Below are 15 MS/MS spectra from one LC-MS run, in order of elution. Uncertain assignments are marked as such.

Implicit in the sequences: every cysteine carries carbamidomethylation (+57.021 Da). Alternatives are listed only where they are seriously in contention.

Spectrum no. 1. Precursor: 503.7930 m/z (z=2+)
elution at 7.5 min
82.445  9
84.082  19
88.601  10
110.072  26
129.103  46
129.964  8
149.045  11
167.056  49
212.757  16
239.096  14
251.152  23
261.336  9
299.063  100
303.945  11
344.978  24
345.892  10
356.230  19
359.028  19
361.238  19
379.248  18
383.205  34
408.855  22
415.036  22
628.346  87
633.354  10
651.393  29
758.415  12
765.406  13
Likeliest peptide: KLHPVQER
Confidence: 90%
Formula: C44H75N15O12
Calculated mass: 1005.5720 Da
Precursor mass error: -0.5 ppm
Neutral mass: 1005.571 Da
Labelled peaks:
628.346 y5+
383.205 y6++
110.072 immonium H
84.082 immonium K-NH3
361.238 b3-H2O+
379.248 b3+
765.406 y6+

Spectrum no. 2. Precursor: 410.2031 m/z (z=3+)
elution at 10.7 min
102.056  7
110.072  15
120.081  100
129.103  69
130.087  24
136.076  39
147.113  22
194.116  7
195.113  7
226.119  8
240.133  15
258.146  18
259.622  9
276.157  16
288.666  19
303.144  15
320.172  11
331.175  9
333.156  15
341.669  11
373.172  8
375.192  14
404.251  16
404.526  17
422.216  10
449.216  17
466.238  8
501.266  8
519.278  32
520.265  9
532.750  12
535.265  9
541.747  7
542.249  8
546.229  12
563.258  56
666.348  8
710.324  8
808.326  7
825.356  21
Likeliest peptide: YRENFDKEK
Confidence: 99%
Formula: C54H81N15O18
Calculated mass: 1227.5884 Da
Precursor mass error: -0.8 ppm
Neutral mass: 1227.587 Da
Labelled peaks:
120.081 immonium F
129.103 y1-H2O+
563.258 b4+
136.076 immonium Y
519.278 y4+
130.087 y1-NH3+
147.113 y1+
825.356 b6+
258.146 y2-H2O+
449.216 b3+
404.526 precursor-NH3+++
404.251 y3+
276.157 y2+
303.144 b2-NH3+
532.750 b8-H2O++
546.229 b4-NH3+
320.172 b2+
535.265 a4+
666.348 y5+
710.324 b5+
373.172 internal DKE
501.266 y4-H2O+
542.249 b8++ iso1
102.056 immonium E
541.747 b8++
194.116 y3-NH3++
808.326 b6-NH3+

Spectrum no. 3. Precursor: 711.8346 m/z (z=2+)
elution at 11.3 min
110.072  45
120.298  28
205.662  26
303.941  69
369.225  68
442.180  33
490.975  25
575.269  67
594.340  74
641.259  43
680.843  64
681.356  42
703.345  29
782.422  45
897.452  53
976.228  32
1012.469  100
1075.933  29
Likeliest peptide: TATHDDTSPGAPPR
Confidence: 99%
Formula: C58H91N19O23
Calculated mass: 1421.6535 Da
Precursor mass error: +0.8 ppm
Neutral mass: 1421.655 Da
Labelled peaks:
1012.469 y10+
594.340 y6+
369.225 y3+
575.269 y11++
897.452 y9+
782.422 y8+
110.072 immonium H
641.259 b6+
681.356 y7+

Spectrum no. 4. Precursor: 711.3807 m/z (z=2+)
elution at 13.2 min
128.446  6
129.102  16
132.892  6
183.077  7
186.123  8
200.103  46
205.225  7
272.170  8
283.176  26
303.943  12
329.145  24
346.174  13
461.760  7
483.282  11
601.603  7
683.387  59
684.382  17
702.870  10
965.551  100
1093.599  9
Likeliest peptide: AQEQPGKPSVQPR
Confidence: 90%
Formula: C60H100N20O20
Calculated mass: 1420.7423 Da
Precursor mass error: +3.2 ppm
Neutral mass: 1420.747 Da
Labelled peaks:
965.551 y9+
683.387 y6+
200.103 b2+
283.176 internal PGK
329.145 b3+
483.282 y9++
702.870 precursor-NH3++
1093.599 y10+
272.170 y2+
186.123 internal GK
183.077 b2-NH3+

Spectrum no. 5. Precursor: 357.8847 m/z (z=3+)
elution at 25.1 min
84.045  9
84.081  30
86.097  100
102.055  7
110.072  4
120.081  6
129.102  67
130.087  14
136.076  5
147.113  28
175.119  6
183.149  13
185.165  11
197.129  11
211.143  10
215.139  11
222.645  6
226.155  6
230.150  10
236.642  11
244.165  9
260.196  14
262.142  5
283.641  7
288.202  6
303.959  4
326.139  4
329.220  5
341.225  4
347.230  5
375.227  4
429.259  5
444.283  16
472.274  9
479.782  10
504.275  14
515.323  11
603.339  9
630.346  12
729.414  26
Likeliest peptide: ITKVDAPSLK
Confidence: 99%
Formula: C48H86N12O15
Calculated mass: 1070.6336 Da
Precursor mass error: -1.2 ppm
Neutral mass: 1070.632 Da
Labelled peaks:
86.097 immonium L/I
129.102 y1-H2O+
84.081 immonium K-NH3
147.113 y1+
729.414 y7+
444.283 y4+
260.196 y2+
130.087 y1-NH3+
630.346 y6+
515.323 y5+
197.129 b2-H2O+
215.139 b2+
230.150 internal TK
479.782 y9++
222.645 y4++
429.259 y8++
347.230 y3+
329.220 y3-H2O+

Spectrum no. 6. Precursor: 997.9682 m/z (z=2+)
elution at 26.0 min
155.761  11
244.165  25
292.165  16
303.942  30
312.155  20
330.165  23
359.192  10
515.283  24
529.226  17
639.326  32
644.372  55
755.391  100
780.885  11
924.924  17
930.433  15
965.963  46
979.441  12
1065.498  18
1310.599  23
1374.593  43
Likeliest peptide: LSEYKSELDYM(ox)SKEEK
Confidence: 90%
Formula: C86H135N19O33S
Calculated mass: 1993.9190 Da
Precursor mass error: +1.4 ppm
Neutral mass: 1993.922 Da
Labelled peaks:
965.963 precursor-CH4SO++
1374.593 y11+
515.283 y4-H2O+
330.165 b3+
1310.599 y11-CH4SO+
312.155 b3-H2O+
1065.498 b9+
924.924 b15++
930.433 y7+

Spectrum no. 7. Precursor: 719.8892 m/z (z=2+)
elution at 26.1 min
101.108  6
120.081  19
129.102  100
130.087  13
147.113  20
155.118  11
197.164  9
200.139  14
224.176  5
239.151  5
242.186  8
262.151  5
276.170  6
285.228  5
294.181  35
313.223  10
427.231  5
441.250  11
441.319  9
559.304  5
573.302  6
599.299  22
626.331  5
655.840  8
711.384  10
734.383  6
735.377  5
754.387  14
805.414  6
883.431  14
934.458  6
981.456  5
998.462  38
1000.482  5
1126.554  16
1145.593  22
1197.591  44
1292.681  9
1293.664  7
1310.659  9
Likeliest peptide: KIAKDEGANAFFK
Confidence: 99%
Formula: C66H103N17O19
Calculated mass: 1437.7616 Da
Precursor mass error: +1.6 ppm
Neutral mass: 1437.764 Da
Labelled peaks:
129.102 y1-H2O+
1197.591 y11+
998.462 y9+
294.181 y2+
1145.593 b11+
599.299 y11++
147.113 y1+
120.081 immonium F
1126.554 y10+
754.387 y7+
200.139 internal AK
883.431 y8+
130.087 y1-NH3+
441.250 y3+
313.223 b3+
441.319 b4+
655.840 y12++
242.186 b2+
276.170 y2-H2O+
573.302 b11++
101.108 a1+
285.228 a3+
224.176 b2-H2O+
626.331 y5+

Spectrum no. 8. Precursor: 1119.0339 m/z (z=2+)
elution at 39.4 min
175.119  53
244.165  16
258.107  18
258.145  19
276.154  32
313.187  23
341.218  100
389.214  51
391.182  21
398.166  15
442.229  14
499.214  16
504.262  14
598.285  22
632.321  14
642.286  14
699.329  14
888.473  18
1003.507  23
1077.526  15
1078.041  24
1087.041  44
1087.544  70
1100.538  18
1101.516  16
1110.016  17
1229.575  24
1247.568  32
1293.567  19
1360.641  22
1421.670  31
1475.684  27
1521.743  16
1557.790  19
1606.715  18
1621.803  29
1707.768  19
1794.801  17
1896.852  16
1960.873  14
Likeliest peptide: TEGGATVTVKDDQVFSM(ox)NPPK
Confidence: 90%
Formula: C95H153N25O35S
Calculated mass: 2236.0682 Da
Precursor mass error: -6.7 ppm
Neutral mass: 2236.053 Da
Labelled peaks:
341.218 y3+
1087.544 precursor-CH4SO++ iso1
1087.041 precursor-CH4SO++
1421.670 y12+
1621.803 y14+
1229.575 y11-CH4SO+
598.285 b7-H2O+
1293.567 y11+
1557.790 y14-CH4SO+
1110.016 precursor-H2O++
244.165 y2+
1896.852 b18+
499.214 b6-H2O+
398.166 b5-H2O+
699.329 b8-H2O+

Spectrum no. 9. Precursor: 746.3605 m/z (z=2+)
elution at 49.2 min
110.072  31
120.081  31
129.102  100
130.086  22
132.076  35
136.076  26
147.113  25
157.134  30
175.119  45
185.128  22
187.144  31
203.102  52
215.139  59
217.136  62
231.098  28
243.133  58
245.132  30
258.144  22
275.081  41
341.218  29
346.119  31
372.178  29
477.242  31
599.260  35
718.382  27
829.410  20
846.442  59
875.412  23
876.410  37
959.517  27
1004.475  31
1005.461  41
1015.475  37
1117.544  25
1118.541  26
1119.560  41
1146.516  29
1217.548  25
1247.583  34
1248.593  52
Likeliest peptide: MIEDNKENKENK
Confidence: 90%
Formula: C60H102N18O24S
Calculated mass: 1490.7035 Da
Precursor mass error: +2.0 ppm
Neutral mass: 1490.706 Da
Labelled peaks:
129.102 y1-H2O+
217.136 a2+
1248.593 y10+ iso1
1247.583 y10+
245.132 b2+
1118.541 y9+
147.113 y1+
130.086 y1-NH3+
Looks chimeric with: NCAMADESVYGFK, 2+, precursor 746.31. Ions: b2+ 275.081, b3+ 346.119, y7+ 829.410, y9+ 1015.475, y10+ 1146.516, y11+ 1217.548

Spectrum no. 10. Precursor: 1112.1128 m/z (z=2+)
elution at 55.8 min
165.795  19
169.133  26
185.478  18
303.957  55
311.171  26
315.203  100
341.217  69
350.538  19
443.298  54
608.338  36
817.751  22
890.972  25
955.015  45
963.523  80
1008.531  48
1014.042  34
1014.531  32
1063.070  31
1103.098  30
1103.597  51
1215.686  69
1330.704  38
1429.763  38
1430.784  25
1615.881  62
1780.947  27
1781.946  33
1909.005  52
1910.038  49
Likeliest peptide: VPTPNVSVVDLTCRLEKPAK
Confidence: 90%
Formula: C97H167N27O30S
Calculated mass: 2222.2093 Da
Precursor mass error: +0.8 ppm
Neutral mass: 2222.211 Da
Labelled peaks:
315.203 y3+
963.523 y17++
1215.686 y10+
1615.881 y14+
443.298 y4+
1909.005 b17+
1103.597 precursor-NH3++
1008.531 b10+
955.015 b17++
1330.704 y11+
1429.763 y12+
608.338 b6+
1014.042 y18++
1781.946 b16+ iso1
1103.098 precursor-H2O++
1780.947 b16+
311.171 internal PNV
169.133 a2+
890.972 b16++

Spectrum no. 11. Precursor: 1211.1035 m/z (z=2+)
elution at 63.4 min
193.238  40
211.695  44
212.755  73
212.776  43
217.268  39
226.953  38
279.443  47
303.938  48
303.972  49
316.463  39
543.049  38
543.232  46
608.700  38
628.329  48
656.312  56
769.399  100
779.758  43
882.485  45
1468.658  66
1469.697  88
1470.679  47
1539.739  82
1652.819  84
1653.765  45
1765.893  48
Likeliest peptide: GGYHQLIIASVTDDDATVYQVR
Confidence: 60%
Also possible: something else, probability 40%
Neutral mass: 2420.192 Da
Labelled peaks:
769.399 b7+
1652.819 y15+
1539.739 y14+
656.312 b6+
1765.893 y16+
543.232 b5+
882.485 b8+

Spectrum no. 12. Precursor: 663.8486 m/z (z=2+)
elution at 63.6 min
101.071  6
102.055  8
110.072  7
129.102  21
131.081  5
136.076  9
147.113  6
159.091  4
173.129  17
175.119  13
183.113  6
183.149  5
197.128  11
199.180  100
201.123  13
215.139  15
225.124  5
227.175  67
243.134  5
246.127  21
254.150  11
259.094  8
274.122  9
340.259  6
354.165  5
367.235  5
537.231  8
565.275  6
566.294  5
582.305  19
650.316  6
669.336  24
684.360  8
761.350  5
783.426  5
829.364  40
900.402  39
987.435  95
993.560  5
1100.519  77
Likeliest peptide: LILSACSPYFR
Confidence: 99%
Formula: C61H95N15O16S
Calculated mass: 1325.6802 Da
Precursor mass error: +1.8 ppm
Neutral mass: 1325.683 Da
Labelled peaks:
199.180 a2+
987.435 y8+
1100.519 y9+
227.175 b2+
829.364 y6+
900.402 y7+
669.336 y5+
582.305 y4+
173.129 internal LS-CO
201.123 internal LS
175.119 y1+
136.076 immonium Y
183.113 internal LS-H2O
565.275 y4-NH3+
340.259 b3+

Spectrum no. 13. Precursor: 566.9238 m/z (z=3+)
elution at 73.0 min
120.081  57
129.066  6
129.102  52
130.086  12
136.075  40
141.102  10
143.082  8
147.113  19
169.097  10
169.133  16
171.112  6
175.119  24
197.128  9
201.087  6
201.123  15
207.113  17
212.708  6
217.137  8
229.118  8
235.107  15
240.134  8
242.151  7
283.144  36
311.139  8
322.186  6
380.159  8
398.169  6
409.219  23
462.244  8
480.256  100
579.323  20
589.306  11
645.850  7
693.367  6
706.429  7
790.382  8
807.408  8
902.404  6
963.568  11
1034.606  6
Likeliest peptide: YFSMSFENNVASFR
Confidence: 99%
Formula: C77H107N19O23S
Calculated mass: 1697.7508 Da
Precursor mass error: -0.7 ppm
Neutral mass: 1697.750 Da
Labelled peaks:
480.256 y4+
120.081 immonium F
136.075 immonium Y
283.144 a2+
175.119 y1+
409.219 y3+
579.323 y5+
207.113 internal FS-CO
235.107 internal FS
311.139 b2+
807.408 y7+
462.244 y4-H2O+
790.382 y7-NH3+
380.159 b3-H2O+
398.169 b3+
322.186 y2+
171.112 internal VA
693.367 y6+

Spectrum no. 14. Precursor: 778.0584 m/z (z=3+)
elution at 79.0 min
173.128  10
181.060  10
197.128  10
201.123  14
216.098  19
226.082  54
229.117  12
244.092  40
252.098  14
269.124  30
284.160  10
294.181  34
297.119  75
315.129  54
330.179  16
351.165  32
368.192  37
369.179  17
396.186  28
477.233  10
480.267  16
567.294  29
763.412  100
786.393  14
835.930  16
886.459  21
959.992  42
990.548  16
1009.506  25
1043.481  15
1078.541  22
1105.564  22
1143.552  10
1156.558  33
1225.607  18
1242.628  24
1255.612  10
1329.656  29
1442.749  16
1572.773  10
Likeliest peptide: ENAVFTVELSHDNIPVSWFK
Confidence: 99%
Formula: C108H158N26O32
Calculated mass: 2331.1535 Da
Precursor mass error: -0.1 ppm
Neutral mass: 2331.153 Da
Labelled peaks:
763.412 y6+
297.119 b3-H2O+
315.129 b3+
226.082 b2-H2O+
959.992 y16++
244.092 b2+
294.181 y2+
567.294 y4+
1329.656 y11+
396.186 b4-H2O+
1009.506 y17++
1242.628 y10+
1105.564 y9+
886.459 y15++
216.098 a2+
1225.607 y10-NH3+
1442.749 y12+
480.267 y3+
990.548 y8+
835.930 y14++
201.123 internal TV
786.393 y13++
229.117 internal VE
477.233 internal FTVE
284.160 internal PVS
173.128 internal TV-CO
197.128 internal PV

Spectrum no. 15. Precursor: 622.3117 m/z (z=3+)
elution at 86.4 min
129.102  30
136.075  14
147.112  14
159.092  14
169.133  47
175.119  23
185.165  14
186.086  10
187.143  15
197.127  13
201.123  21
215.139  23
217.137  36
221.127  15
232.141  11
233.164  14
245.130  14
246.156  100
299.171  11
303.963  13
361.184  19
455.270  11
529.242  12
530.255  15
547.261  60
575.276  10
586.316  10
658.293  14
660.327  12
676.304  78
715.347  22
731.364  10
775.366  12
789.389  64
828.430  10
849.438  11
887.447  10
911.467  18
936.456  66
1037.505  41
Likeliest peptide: LMGDLGQLTFLEWDAR
Confidence: 99%
Formula: C84H129N21O25S
Calculated mass: 1863.9189 Da
Precursor mass error: -3.0 ppm
Neutral mass: 1863.913 Da
Labelled peaks:
246.156 y2+
676.304 y5+
936.456 y7+
789.389 y6+
547.261 y4+
1037.505 y8+
217.137 a2+
215.139 internal LT
175.119 y1+
715.347 b7+
361.184 y3+
911.467 b9-H2O+
187.143 internal LT-CO
658.293 y5-H2O+
245.130 b2+
159.092 immonium W
197.127 internal LT-H2O
299.171 internal LGQ
186.086 internal GQ
828.430 b8+

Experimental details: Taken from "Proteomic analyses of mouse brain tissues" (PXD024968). The sample derives from Mus musculus. The study examines brain proteome changes in a creatine transporter (Slc6a8) knockout mouse model of creatine transporter deficiency and the effect of intranasal dodecyl creatine ester treatment. Label-free proteomics was done on cortex, hippocampus, cerebellum, brain stem and muscle from wild-type, vehicle-treated knockout and treated knockout mice (8 per group). This run set holds vehicle-treated knockout and wild-type mice. Digestion: trypsin. Instrument used: Q Exactive HF. Fragmentation used: HCD.